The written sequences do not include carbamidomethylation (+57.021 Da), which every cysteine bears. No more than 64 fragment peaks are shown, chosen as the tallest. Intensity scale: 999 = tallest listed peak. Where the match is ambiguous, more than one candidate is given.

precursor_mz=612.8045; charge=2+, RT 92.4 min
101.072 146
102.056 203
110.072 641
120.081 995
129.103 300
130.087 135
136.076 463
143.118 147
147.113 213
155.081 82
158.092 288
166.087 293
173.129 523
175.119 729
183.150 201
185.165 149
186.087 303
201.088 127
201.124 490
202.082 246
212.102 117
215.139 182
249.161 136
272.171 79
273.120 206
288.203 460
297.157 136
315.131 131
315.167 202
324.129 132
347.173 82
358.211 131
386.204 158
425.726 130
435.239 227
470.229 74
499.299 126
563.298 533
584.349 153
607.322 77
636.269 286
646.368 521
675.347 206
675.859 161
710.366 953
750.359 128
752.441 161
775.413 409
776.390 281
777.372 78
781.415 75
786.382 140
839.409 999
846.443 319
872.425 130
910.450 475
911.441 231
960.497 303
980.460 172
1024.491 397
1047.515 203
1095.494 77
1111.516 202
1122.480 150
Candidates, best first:
#1 LSNAEFQM(+15.99)LR - almost certain
Error: -2.0 ppm | Explained intensity: 64% | Backbone bonds with an ion: 9 of 9 | Protein match: Carbamoyl-phosphate synthase [ammonia], mitochondrial (CPS1, P31327) | Location: 672-681 | Precursor neutral mass: 1223.594 Da
Identified fragments:
* 101.072 = imm(Q)
* 102.056 = imm(E)
* 120.081 = imm(F)
* 158.092 = y1-NH3
* 173.129 = a2
* 175.119 = y1
* 186.087 = NA internal
* 201.088 = AE internal
* 201.124 = b2
* 202.082 = SN internal
* 273.120 = SNA internal
* 288.203 = y2
* 297.157 = b3-H2O
* 315.131 = NAE internal
* 315.167 = b3
* 347.173 = y5-NH3^2+
* 358.211 = a4
* 386.204 = b4
* 435.239 = y3
* 499.299 = y4-CH4SO
* 563.298 = y4
* 646.368 = y5-CH4SO
* 710.366 = y5
* 775.413 = y6-CH4SO
* 839.409 = y6
* 846.443 = y7-CH4SO
* 910.450 = y7
* 960.497 = y8-CH4SO
* 1024.491 = y8
* 1111.516 = y9

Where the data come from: Organism of origin: Homo sapiens. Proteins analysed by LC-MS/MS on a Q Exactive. Sample details: method: Q Exactive, LC-MS/MS. Fragmentation method: HCD.